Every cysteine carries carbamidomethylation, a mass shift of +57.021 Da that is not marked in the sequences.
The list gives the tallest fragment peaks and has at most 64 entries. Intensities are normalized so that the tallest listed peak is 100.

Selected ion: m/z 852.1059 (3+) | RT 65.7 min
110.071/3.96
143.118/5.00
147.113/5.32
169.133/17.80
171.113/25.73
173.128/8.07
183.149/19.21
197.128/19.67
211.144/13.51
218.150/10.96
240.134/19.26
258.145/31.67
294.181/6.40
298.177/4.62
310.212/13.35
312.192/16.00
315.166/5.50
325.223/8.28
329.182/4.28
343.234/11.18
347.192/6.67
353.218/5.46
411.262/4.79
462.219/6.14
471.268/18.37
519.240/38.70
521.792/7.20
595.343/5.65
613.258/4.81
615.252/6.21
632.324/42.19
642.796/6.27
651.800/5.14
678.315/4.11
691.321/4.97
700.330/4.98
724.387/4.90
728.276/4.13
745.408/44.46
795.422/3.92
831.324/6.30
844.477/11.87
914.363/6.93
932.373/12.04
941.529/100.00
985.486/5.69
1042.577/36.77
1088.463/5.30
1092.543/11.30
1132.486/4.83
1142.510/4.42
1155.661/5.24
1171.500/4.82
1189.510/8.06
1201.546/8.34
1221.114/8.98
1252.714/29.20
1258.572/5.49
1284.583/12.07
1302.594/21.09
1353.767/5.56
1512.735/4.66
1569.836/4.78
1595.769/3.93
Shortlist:
1. IGSLGFDTGHSETPITPVIIGDEAK (very high, 99%)
Mass error: -0.1 ppm; Bonds covered: 18 of 24; Neutral mass: 2553.296 Da; Order not shown by the fragments: G5-H10, S11-E12
Fragment assignments: y1 = 147.113, y2 = 218.150, y3 = 347.192, y4 = 462.219, y5 = 519.240, y6 = 632.324, y7 = 745.408, y8 = 844.477, y9 = 941.529, y9 2+ = 471.268, y10 = 1042.577, y10 2+ = 521.792, y11 = 1155.661, y12 = 1252.714, y13 = 1353.767, y15 = 1569.836, y21 2+ = 1092.543, y24 2+ = 1221.114, b2 = 171.113, b3 = 258.145, b12 = 1201.546, b13 = 1302.594, b13 2+ = 651.800, b14 2+ = 700.330, b15 = 1512.735, y3-H2O = 329.182, b3-H2O = 240.134, b4-H2O = 353.218, b13-H2O = 1284.583, b13-H2O 2+ = 642.796, b14-H2O 2+ = 691.321, b16-H2O = 1595.769, a2 = 143.118, PV-CO internal = 169.133, PI-CO internal = 183.149, PV internal = 197.128, PI internal = 211.144, TPI-H2O internal = 294.181, TPV internal = 298.177, PVI internal = 310.212, TPI internal = 312.192, GSLG internal = 315.166, ITPV internal = 411.262, PVIIGD internal = 595.343, imm. H = 110.071

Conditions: The proteins were cleaved with trypsin. Mass spectrometer: Orbitrap Exploris 480. Fragmentation method: HCD.